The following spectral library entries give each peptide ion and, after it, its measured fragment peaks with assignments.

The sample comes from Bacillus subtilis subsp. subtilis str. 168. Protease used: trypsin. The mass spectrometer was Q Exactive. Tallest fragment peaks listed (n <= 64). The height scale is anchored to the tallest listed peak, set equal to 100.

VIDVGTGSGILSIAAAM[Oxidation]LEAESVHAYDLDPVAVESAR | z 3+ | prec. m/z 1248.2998
175.119 7 y1
185.165 29 a2
187.108 10 internal-SV
213.160 20 b2
215.103 3 internal-DV
258.145 3 internal-VGT
328.187 66 b3
333.189 8 y3
355.164 3
371.193 4
399.263 10 a4
427.255 5 b4
454.229 11
458.189 4
462.233 7 y4
468.248 4
484.275 3 b5
567.316 3 b6-18
568.312 5
585.323 4 b6
632.338 9 y6
669.324 4
687.336 4
768.396 8 b9-18
786.399 8 b9
828.459 100 y8
837.475 4
881.476 5 b10-18
899.478 8 b10
913.425 3
943.482 7 y9
1056.567 15 y10
1159.560 5 y21(2+)
1171.599 9 y11
1189.688 3
1230.580 11 y23(2+)
1231.096 10
1322.649 8 y25(2+)
1335.665 11
1367.155 9
1367.673 7
1405.693 12 y13
1475.778 3
1507.787 4
1542.758 32 y14
1551.774 3
1641.822 5 y15
1728.827 4
1928.937 3 y18
2389.133 14 y22
2396.167 9 y23-64
2467.206 18 y24-64
2531.219 33 y24
2579.281 6
2667.321 25 y26-64
2730.337 24
2780.401 21 y27-64
2844.396 46 y27
2950.509 6 y29-64
3014.493 13 y29
3094.554 7 y31-64
3158.560 12 y31
3251.637 5
3316.624 22 y33
P(correct): 99%

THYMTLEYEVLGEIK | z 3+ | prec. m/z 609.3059
101.072 5
102.055 29 immonium E
104.053 6 immonium M
110.072 18 immonium H
119.049 5
120.081 7
129.102 20 y1-18
130.086 15 y1-17
136.076 100 immonium Y
140.071 16
147.113 30 y1
157.134 23
159.092 6
160.079 4
168.066 7
171.112 4 internal-LG
173.128 6
185.093 8
185.128 14
185.165 4 internal-VL-28
187.071 7 internal-GE
187.144 13 internal-TL-28
199.181 4
200.140 5
201.124 6 internal-EV-28
203.103 31
205.100 4 internal-MT-28
213.160 4 internal-VL
215.086 5 internal-MT-18
215.139 11 internal-TL
218.149 4
229.118 3 internal-EV
231.098 16
233.095 5 internal-MT
239.114 22 b2
243.134 5 internal-LE
247.108 8
249.159 3
260.197 29 y2
265.119 12 internal-EY-28
288.083 5
293.113 19 internal-EY
300.155 17 internal-LGE
333.192 14
371.229 4 y3-18
399.225 5 internal-EVLG
402.178 20 b3
446.262 33 y4
533.217 7 b4
559.346 38 y5
616.253 18 b5-18
634.266 13 b5
658.416 27 y6
719.354 3 a6
729.336 12 b6-18
747.350 12 b6
787.455 16 y7
792.461 5
876.391 22 b7
905.400 4
950.519 9 y8
1034.442 4
1039.455 4 b8
1168.497 5 b9
P(correct): 99%

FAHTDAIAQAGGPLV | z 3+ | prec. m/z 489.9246
101.072 6 immonium Q
104.017 10
104.053 7
110.072 10 immonium H
118.087 32 y1
120.081 40 immonium F
127.087 3
129.067 5
129.103 27
130.086 11
136.076 8
143.118 4
147.113 35
153.103 16
155.082 4
175.119 3
183.149 14
187.145 3
190.036 3
200.103 10
201.106 30 b2-18
201.124 5
210.415 16
211.144 6
212.103 5 internal-GGP
217.133 8
226.119 6
228.169 2
229.100 22
229.122 3
231.171 4 y2
233.095 4
233.165 8
244.130 12
245.130 43
246.182 31
262.140 100
297.124 3
297.191 4
304.866 4
343.163 3
344.128 46
344.197 20
356.173 3 b3
362.136 13
364.691 3
375.168 5
393.180 37
393.249 7
403.164 6
414.208 3 b8(2+)
456.319 5
457.233 2
472.223 9
478.238 4 b9(2+)
597.916 2
625.264 2 b6-18
643.279 15 b6
717.372 6
738.355 5 b7-18
756.368 12 b7
827.397 8 b8
955.462 3 b9
1140.536 6 b12
P(correct): 99%

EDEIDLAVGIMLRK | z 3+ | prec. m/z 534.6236
102.055 51 a1
104.017 14
110.071 10
120.081 26
121.710 5
129.102 22 y1-18
130.051 8
136.076 23
143.118 29
157.133 8
167.056 6
171.112 11
175.119 6
181.061 34
185.129 9
185.164 5
197.128 25
199.072 37
201.123 50
209.057 7
215.139 17
217.082 14 a2
221.082 5
224.041 11
225.043 15
225.123 10
227.066 36 b2-18
229.119 67
239.095 14
240.095 9
245.077 26 b2
249.160 9
267.082 5
300.156 51 internal-DLA
340.151 10 internal-DEI-18
342.199 6
356.109 16 b3-18
358.158 6 internal-DEI
368.452 5
416.298 9 y3
423.187 12
467.487 7
529.145 5
547.337 28 y4
589.351 7
596.269 8
660.421 7 y5
717.445 100 y6
739.125 6
816.517 48 y7
887.545 24 y8
1115.653 6 y10
P(correct): 99%